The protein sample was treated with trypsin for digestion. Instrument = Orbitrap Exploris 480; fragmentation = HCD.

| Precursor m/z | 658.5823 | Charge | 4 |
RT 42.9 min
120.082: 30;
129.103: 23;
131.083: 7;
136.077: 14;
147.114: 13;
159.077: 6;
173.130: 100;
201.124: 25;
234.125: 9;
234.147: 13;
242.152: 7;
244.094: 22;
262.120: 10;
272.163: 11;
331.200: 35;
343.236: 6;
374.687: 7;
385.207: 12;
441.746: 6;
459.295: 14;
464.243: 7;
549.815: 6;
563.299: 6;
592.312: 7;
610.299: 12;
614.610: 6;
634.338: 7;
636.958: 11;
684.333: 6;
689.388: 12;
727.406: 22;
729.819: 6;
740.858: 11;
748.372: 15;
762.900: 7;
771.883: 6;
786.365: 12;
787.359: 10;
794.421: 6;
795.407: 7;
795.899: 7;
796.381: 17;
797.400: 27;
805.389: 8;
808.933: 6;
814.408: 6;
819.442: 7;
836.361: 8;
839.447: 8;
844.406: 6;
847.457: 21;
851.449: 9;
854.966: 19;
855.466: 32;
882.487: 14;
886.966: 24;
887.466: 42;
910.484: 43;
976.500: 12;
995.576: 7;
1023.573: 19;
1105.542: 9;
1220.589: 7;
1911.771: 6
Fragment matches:
120.082,F immonium
129.103,y1-H2O
131.083,a2
136.077,Y immonium
147.114,y1
159.077,b2
234.147,y2
331.200,y3
459.295,y4
563.299,b5
610.299,y11++
634.338,b6
689.388,y6
740.858,y13++
797.400,b7
847.457,y8
882.487,a8
910.484,b8
976.500,y9
995.576,a9
1023.573,b9
1105.542,y10
Sequence: ASFTRAYLLQNFNEEGTTEKPSK, probability 99%
Modified residues: none; Chemical formula: C116H179N31O39; Error: +0.9 ppm; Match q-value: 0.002; Precursor neutral mass: 2630.300 Da; Residues whose order the peaks leave open: A1-S2, F3-R5, N11-F12, G16-T17, T18-E19